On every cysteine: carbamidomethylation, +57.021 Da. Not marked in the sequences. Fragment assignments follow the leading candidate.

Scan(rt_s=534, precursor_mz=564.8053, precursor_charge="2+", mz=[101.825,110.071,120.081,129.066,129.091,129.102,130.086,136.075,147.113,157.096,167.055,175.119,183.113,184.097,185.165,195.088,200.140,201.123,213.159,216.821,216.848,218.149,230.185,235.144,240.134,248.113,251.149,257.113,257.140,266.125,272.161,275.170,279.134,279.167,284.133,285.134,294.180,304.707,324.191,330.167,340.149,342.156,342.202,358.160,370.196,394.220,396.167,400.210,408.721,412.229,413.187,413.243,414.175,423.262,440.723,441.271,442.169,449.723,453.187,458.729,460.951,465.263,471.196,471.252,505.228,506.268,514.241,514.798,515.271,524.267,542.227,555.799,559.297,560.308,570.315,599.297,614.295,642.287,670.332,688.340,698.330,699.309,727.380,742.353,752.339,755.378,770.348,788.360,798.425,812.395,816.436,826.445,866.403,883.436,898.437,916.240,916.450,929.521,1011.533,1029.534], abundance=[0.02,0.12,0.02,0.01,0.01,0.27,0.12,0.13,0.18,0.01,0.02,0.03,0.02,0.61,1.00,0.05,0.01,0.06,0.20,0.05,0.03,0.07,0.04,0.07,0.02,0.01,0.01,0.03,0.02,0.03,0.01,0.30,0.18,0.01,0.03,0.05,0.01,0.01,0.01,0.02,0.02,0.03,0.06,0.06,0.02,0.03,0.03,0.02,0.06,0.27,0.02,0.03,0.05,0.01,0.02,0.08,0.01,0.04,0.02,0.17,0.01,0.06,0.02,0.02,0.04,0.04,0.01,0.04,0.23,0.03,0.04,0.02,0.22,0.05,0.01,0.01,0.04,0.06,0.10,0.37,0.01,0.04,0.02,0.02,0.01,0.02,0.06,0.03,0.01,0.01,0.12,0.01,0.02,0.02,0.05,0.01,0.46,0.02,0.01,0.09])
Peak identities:
- 147.113: y1
- 218.149: y2
- 275.170: y3
- 412.229: y4
- 559.297: y5
- 688.340: y6
- 916.450: y7
- 458.729: y7++
- 1029.534: y8
- 515.271: y8++
- 213.159: b2
- 441.271: b3
- 570.315: b4
- 129.102: y1-H2O
- 130.086: y1-NH3
- 200.140: y2-H2O
- 201.123: y2-NH3
- 394.220: y4-H2O
- 670.332: y6-H2O
- 898.437: y7-H2O
- 449.723: y7-H2O++
- 1011.533: y8-H2O
- 506.268: y8-H2O++
- 423.262: b3-H2O
- 185.165: a2
- 555.799: precursor-H2O++
- 129.066: int GA
- 195.088: int HG
- 257.140: int FH-CO
- 266.125: int HGA
- 285.134: int FH
- 330.167: int K(+100.02)E-CO
- 340.149: int K(+100.02)E-H2O
- 342.156: int FHG
- 342.202: int LK(+100.02)
- 358.160: int K(+100.02)E
- 396.167: int EFH-H2O
- 414.175: int EFH
- 471.196: int EFHG
- 505.228: int K(+100.02)EF
- 642.287: int K(+100.02)EFH
- 110.071: imm. H
- 120.081: imm. F
Interpretation: VLK(+100.02)EFHGAK, probability 99%
PTMs: succinylation on K3
Elemental formula: C52H81N13O15
Matched intensity: 69%
Cleavages seen: 8 of 8
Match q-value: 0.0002
Taxon: Mus musculus
Precursor neutral mass: 1127.596 Da

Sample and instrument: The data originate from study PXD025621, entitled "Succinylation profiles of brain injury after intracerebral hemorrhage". Derived from Mus musculus. The sample: strain: C57BL/6; material: brain tissue; treatment: sham (saline injection); time: 3 days after surgery; extract: succinyllysine-enriched peptides. Cleaved with trypsin. The mass spectrometer used was Q Exactive HF, with HCD as the fragmentation method.